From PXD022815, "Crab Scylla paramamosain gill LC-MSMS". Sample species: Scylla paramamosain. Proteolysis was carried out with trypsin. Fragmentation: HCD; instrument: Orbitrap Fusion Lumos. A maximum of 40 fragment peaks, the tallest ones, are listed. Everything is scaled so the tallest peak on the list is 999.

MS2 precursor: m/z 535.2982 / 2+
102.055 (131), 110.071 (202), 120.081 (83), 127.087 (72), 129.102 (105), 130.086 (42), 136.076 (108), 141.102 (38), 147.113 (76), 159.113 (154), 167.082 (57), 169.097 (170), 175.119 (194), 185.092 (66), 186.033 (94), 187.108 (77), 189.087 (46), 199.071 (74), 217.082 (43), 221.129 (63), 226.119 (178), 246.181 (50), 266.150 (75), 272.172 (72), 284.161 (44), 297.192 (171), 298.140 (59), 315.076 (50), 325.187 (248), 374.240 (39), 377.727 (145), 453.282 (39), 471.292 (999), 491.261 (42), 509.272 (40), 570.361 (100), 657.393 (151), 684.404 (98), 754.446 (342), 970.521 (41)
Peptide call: VSEPSVPGAVK (confidence 0.99)
PTMs: none; Explained intensity: 73%; Backbone bonds with an ion: 9 of 10; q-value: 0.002; Taxon: Scylla paramamosain; Termini: one end was not made by the enzyme
Peak labels:
y1: 147.113
y2: 246.181
y4: 374.240
y5: 471.292
y6: 570.361
y7: 657.393
y8: 754.446
y8²⁺: 377.727
y10: 970.521
b2: 187.108
y1-H2O: 129.102
y1-NH3: 130.086
b2-H2O: 169.097
b3-H2O: 298.140
a2: 159.113
internal PS-H2O: 167.082
internal PS: 185.092
internal SE-CO: 189.087
internal SE-H2O: 199.071
internal SE: 217.082
internal PGA: 226.119
internal PSV-H2O: 266.150
internal PSV: 284.161
internal VPGA: 325.187
internal PSVPGA: 509.272
immonium E: 102.055